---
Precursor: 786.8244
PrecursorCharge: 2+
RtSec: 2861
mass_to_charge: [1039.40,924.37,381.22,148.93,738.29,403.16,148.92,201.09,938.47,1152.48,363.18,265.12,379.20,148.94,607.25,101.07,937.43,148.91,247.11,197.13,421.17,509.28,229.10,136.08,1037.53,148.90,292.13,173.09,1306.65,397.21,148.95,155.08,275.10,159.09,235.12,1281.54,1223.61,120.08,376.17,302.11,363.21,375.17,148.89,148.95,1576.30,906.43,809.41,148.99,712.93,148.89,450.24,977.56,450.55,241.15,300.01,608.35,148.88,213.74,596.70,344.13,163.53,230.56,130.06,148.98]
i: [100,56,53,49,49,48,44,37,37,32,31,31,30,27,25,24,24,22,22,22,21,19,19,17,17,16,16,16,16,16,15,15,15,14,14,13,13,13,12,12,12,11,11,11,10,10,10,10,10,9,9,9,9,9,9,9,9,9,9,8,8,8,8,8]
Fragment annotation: 363.18 -> y3, 607.25 -> y5, 738.29 -> y6, 924.37 -> y7, 1039.40 -> y8, 1152.48 -> y9, 421.17 -> b3, 275.10 -> b2-H2O, 403.16 -> b3-H2O, 265.12 -> a2, 101.07 -> imm(Q), 136.08 -> imm(Y), 159.09 -> imm(W)
Call: EYQIDWMEDMGR
Chance of being right: 99%
Molecular formula: C67H97N17O23S2 | Calculated monoisotopic mass: 1571.6385 Da | Error: -2.7 ppm | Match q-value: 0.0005 | Protein: Uncharacterized protein (CUB97_09340, A0A2M8MB08) | Organism: Prevotella intermedia | Stretches of unproven order: E1-Q3, E8-D9, M10-R12

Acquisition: The origin of the sample is Prevotella intermedia ATCC 25611 = DSM 20706. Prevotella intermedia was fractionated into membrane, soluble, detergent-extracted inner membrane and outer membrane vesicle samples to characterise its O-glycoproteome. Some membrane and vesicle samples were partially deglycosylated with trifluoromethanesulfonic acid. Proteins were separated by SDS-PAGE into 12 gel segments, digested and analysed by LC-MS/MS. Sample conditions: strain: ATCC 25611. The peptides result from digestion with trypsin. Recorded on Orbitrap Fusion Lumos.